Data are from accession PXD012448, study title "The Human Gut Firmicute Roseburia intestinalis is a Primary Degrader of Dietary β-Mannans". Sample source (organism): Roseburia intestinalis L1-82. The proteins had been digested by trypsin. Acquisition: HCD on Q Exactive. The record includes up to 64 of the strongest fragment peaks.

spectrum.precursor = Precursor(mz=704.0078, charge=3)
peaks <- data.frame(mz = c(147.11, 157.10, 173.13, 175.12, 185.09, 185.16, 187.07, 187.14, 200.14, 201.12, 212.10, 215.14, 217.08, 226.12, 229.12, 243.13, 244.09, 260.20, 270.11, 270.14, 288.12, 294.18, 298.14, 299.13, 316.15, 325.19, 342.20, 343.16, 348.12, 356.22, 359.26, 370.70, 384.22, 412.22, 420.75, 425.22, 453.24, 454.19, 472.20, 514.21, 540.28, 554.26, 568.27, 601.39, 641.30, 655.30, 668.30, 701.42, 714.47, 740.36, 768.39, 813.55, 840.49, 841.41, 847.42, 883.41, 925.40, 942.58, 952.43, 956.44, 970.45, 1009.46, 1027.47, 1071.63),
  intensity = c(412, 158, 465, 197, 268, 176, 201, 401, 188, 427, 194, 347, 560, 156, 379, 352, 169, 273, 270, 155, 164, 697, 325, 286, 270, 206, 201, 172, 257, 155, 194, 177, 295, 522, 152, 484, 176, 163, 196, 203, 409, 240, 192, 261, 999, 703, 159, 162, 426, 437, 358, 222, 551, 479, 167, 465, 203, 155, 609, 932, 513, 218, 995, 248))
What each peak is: 147.11 [y1] | 294.18 [y2] | 425.22 [y3] | 554.26 [y4] | 641.30 [y5] | 740.36 [y6] | 841.41 [y7] | 956.44 [y8] | 1027.47 [y9] | 185.09 [b2] | 299.13 [b3] | 412.22 [b4] | 540.28 [b5] | 655.30 [b6] | 768.39 [b7] | 883.41 [b8] | 970.45 [b9] | 1009.46 [y9-H2O] | 952.43 [b9-H2O] | 157.10 [a2] | 384.22 [a4] | 173.13 [int SI-CO] | 187.07 [int AD] | 201.12 [int SI] | 212.10 [int PN] | 217.08 [int DT] | 229.12 [int DI] | 244.09 [int QD] | 270.11 [int ADT-H2O] | 288.12 [int ADT] | 298.14 [int IDS-H2O] | 316.15 [int IDS] | 325.19 [int PNI] | 348.12 [int SEM] | 453.24 [int PNIQ] | 472.20 [int QDID] | 568.27 [int PNIQD]
Top hit: SPNIQDIDSIADTVSEMFK
Certainty: high
Mass error: +3.8 ppm
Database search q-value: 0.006
Observed mass: 2109.002 Da